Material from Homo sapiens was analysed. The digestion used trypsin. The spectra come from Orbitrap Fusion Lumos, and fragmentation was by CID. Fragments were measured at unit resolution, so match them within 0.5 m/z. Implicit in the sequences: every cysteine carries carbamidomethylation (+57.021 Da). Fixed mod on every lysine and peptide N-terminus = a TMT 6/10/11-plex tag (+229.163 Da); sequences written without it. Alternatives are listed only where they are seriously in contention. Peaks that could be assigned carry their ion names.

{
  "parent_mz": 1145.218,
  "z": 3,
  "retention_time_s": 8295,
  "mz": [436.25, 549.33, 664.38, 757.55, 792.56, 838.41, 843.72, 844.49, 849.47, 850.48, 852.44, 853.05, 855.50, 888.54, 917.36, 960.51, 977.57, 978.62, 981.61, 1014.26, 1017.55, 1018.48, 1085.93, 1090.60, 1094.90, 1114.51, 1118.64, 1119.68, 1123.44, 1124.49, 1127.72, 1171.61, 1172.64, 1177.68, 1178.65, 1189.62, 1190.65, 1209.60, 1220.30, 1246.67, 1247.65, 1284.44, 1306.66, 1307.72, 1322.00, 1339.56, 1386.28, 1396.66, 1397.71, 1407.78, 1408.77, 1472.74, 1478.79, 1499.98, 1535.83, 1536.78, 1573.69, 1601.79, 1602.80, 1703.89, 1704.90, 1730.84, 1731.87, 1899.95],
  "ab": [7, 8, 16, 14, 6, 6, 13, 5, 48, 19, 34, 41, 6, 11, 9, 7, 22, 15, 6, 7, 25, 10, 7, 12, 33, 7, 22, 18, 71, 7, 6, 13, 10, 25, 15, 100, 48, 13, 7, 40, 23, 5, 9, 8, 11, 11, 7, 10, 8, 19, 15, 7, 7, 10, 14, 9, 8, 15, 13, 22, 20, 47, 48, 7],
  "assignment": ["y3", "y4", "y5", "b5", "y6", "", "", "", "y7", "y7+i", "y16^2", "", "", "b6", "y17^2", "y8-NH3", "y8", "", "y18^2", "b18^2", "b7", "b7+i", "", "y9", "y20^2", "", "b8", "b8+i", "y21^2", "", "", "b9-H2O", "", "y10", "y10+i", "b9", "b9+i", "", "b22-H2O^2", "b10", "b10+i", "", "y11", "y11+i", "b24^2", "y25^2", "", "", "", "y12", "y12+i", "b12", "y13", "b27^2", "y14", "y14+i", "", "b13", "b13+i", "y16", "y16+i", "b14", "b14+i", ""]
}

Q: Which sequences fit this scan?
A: QSALQMETAGPEEEPAGATESLQGQDLFNR
Estimated confidence: 0.99

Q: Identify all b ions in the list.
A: b5, b6, b7, b8, b9, b10, b12, b13, b14, b18, b24 and b27.

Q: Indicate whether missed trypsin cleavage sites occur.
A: No missed cleavages.

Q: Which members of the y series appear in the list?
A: y3, y4, y5, y6, y7, y8, y9, y10, y11, y12, y13, y14, y16, y17, y18, y20, y21 and y25.